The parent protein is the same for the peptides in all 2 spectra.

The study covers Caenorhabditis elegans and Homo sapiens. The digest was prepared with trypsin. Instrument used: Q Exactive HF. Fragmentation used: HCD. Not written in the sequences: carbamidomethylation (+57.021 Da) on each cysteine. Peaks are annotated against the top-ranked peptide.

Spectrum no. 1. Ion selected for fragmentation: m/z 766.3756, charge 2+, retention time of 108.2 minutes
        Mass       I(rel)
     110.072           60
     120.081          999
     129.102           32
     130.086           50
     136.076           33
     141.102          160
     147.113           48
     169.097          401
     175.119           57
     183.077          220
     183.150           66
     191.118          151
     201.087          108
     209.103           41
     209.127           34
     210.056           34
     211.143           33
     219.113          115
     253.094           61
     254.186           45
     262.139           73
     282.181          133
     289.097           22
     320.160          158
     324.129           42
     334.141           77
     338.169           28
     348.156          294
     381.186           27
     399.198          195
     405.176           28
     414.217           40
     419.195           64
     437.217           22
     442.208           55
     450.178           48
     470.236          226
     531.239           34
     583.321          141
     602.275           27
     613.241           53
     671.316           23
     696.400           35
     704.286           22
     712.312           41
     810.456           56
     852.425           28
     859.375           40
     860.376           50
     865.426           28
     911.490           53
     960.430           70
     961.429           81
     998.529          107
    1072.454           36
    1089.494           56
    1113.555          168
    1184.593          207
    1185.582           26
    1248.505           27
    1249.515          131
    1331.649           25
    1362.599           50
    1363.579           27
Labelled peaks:
147.113  y1 +K
262.139  y2 +D
399.198  y3 +H
470.236  y4 +A
583.321  y5 +I
696.400  y6 +I
810.456  y7 +N
911.490  y8 +T
998.529  y9 +S
1113.555  y10 +D
1184.593  y11 +A
1331.649  y12 +F
201.087  b2 +(ac)-SA
348.156  b3 +F
419.195  b4 +A
129.102  y1-H2O
130.086  y1-NH3
381.186  y3-H2O
183.077  b2-H2O
704.286  b7-H2O
320.160  a3
191.118  internal-AF-CO
209.103  internal-AH
219.113  internal-AF
253.094  internal-HD
324.129  internal-AHD
334.141  internal-FAD
405.176  internal-AFAD
437.217  internal-IAHD
110.072  immonium H
120.081  immonium F
Peptide call: (ac)-SAFADSTNIIAHDK [very strong, 99%]

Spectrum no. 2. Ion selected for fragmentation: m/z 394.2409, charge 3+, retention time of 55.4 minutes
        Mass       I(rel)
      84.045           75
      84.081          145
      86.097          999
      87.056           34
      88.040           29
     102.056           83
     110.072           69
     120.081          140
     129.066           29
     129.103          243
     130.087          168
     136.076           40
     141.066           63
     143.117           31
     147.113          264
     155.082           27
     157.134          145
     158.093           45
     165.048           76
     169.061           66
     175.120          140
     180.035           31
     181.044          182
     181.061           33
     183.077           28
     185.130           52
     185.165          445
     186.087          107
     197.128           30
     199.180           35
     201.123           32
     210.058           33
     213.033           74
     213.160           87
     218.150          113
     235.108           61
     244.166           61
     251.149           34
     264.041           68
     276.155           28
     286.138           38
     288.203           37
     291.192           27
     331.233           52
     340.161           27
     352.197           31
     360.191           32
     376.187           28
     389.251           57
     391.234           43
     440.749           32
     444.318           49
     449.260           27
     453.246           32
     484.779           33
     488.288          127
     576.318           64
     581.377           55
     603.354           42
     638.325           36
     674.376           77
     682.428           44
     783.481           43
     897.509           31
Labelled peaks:
147.113  y1 +K
218.150  y2 +A
331.233  y3 +L
444.318  y4 +L
581.377  y5 +H
291.192  y5++
682.428  y6 +T
783.481  y7 +T
897.509  y8 +N
449.260  y8++
484.779  y9++ +A
213.160  b2 +VI
129.103  y1-H2O
130.087  y1-NH3
201.123  y2-NH3
440.749  y8-NH3++
360.191  b7-H2O++
185.165  a2
157.134  internal-IA-CO
158.093  internal-AN-CO
185.130  internal-IA
186.087  internal-AN
251.149  internal-HL
340.161  internal-TTH
352.197  internal-THL
453.246  internal-TTHL
84.081  immonium K-NH3
86.097  immonium L/I
87.056  immonium N
110.072  immonium H
Peptide call: VIANTTHLLAK [very strong, 99%]

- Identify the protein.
  Tetratricopeptide SHNi-TPR domain-containing protein (nasp-2, O17687, Caenorhabditis elegans).

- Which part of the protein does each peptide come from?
  SAFADSTNIIAHDK (2-15), VIANTTHLLAK (419-429).

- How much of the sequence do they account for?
  That is 25 of 582 residues, so 4%.